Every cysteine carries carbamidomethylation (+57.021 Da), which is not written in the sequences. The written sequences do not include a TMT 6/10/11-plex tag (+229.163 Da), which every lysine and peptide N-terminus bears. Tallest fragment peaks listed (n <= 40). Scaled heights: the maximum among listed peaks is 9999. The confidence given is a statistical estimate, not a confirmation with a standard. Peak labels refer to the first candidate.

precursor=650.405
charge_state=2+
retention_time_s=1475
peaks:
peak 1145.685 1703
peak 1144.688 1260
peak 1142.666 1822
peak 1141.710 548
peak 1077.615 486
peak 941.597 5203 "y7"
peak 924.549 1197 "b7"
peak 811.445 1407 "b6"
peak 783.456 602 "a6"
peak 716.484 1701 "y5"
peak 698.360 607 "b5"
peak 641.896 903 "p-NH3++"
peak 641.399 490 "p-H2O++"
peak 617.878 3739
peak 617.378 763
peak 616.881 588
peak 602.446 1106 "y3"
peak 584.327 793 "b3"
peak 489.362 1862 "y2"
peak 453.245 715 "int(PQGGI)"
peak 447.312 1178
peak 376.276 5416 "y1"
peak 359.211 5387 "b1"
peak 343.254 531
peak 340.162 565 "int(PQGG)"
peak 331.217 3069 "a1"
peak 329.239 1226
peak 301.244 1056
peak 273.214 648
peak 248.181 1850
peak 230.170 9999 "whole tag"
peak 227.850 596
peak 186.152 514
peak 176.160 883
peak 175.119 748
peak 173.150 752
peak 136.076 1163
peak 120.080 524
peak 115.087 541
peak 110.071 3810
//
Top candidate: Q[+0.9840]PQGGILK
Estimated probability: 0.99
Alternative assignments: n/a
Mods: deamidation on Q1
Formula: C53[13C]8H104N12[15N]2O16
Calculated monoisotopic mass: 1298.7964 Da
Matched intensity: 60%
Bond coverage: 5 of 7
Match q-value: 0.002
Protein's organism: Homo sapiens
Neutral mass: 1298.795 Da
Order not fixed by the main ion series: P2-Q3

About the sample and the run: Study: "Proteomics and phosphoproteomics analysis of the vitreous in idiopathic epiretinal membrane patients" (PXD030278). Biological source: Homo sapiens. The sample: material: vitreous humor. The proteins were cleaved with trypsin. The spectra come from Orbitrap Exploris 480, and fragmentation was by HCD.